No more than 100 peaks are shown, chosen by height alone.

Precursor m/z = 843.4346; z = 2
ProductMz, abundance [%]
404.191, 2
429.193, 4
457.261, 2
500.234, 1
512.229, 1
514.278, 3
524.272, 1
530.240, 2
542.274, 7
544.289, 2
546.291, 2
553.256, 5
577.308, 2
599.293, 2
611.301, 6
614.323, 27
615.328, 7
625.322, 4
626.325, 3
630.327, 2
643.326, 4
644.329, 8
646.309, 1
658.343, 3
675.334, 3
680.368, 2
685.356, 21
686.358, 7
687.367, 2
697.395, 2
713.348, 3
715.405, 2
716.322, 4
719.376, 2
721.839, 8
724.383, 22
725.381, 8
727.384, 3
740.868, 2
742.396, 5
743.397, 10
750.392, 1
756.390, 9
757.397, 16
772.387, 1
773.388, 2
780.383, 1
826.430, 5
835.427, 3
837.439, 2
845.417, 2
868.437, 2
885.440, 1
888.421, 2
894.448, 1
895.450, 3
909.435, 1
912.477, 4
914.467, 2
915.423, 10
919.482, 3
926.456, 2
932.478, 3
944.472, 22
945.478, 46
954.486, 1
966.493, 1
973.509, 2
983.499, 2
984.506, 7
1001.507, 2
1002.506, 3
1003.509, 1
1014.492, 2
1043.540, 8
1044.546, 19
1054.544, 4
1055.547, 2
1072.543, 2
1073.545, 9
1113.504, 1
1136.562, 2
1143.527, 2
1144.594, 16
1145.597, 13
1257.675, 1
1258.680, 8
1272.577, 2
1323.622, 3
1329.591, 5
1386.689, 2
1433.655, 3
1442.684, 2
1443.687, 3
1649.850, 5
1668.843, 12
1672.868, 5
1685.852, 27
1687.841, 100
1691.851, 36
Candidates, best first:
* GEIELTVTSAAPLDNR, 0.99
Species: Periconia digitata
Peak assignments: 614.323 [y(5)] | 1685.852 [parent] | 944.472 [y(9)] | 724.383 [b(7)-18] | 685.356 [y(6)] | 1044.546 [a(11)] | 1144.594 [y(11)] | 1145.597 [y(11) 13C] | 756.390 [y(7)] | 725.381 [b(7)-18 13C] | 1043.540 [y(10)] | 686.358 [y(6) 13C] | 615.328 [a(6)] | 542.274 [b(5)] | 742.396 [b(7)] | 429.193 [b(4)] | 643.326 [b(6)] | 625.322 [b(6)-18] | 1054.544 [b(11)-18] | 912.477 [b(9)-18] | 626.325 [b(6)-18 13C] | 687.367 [y(6) 13C2] | 1072.543 [b(11)] | 983.499 [b(10)-18] | 404.191 [y(3)] | 1001.507 [b(10)] | 1055.547 [b(11)-18 13C] | 457.261 [int. IELT] | 926.456 [y(9)-18] | 973.509 [a(10)] | 1386.689 [y(13)] | 500.234 [y(4)-17] | 1257.675 [y(12)] | 524.272 [b(5)-18] | 750.392 [y(14)^2]

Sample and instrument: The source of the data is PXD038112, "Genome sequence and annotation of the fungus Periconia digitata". Organism of origin: Periconia digitata. Sample details: strain: Y3 (CNCM I-4278); material: mycelium. Cleaved with trypsin. Instrument: timsTOF Pro.